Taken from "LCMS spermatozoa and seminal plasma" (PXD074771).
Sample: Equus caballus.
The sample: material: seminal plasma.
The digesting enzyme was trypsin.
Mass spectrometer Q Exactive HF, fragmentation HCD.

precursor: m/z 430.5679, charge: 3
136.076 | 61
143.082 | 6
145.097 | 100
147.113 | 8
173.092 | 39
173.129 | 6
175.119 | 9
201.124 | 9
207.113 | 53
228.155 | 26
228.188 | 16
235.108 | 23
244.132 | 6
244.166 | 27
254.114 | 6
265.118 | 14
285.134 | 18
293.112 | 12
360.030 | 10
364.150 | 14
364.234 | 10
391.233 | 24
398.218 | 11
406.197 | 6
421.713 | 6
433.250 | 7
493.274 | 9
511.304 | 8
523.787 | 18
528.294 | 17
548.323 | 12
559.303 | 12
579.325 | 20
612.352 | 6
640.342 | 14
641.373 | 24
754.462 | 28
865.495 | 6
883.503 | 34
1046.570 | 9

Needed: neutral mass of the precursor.
1288.682 Da, the result of (m/z minus 1.00728) times 3.

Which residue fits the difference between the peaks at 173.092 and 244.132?
That is a gap of 71.040, so it matches alanine (A) (residue mass 71.037).

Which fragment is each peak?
[(147.11, "y1 +K"), (244.17, "y2 +P"), (391.23, "y3 +F"), (528.29, "y4 +H"), (641.37, "y5 +L"), (754.46, "y6 +L"), (883.50, "y7 +E"), (1046.57, "y8 +Y"), (523.79, "y8^2+"), (559.30, "y9^2+ +A"), (173.09, "b2 +TA"), (244.13, "b3 +A"), (865.50, "y7-H2O"), (433.25, "y7-H2O^2+"), (145.10, "a2"), (143.08, "internal-AA"), (207.11, "internal-AY-CO"), (235.11, "internal-AY"), (265.12, "internal-YE-CO"), (285.13, "internal-HF"), (293.11, "internal-YE"), (364.15, "internal-AYE"), (364.23, "internal-LLH"), (398.22, "internal-LHF"), (406.20, "internal-YEL"), (493.27, "internal-ELLH"), (511.30, "internal-LLHF"), (136.08, "Y immonium")]

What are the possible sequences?
1. TAAYELLHFPK	99%

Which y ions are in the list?
y1, y2, y3, y4, y5, y6, y7, y8 and y9.

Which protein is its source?
Type 2 lactosamine alpha-2,3-sialyltransferase (ST3GAL6, A0A3Q2I9S2), residues 549 to 559 (shared; other genes: 2).

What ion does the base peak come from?
Peak at m/z 145.097, assigned a2: the first 2 residues (TA), charge 1+, minus CO.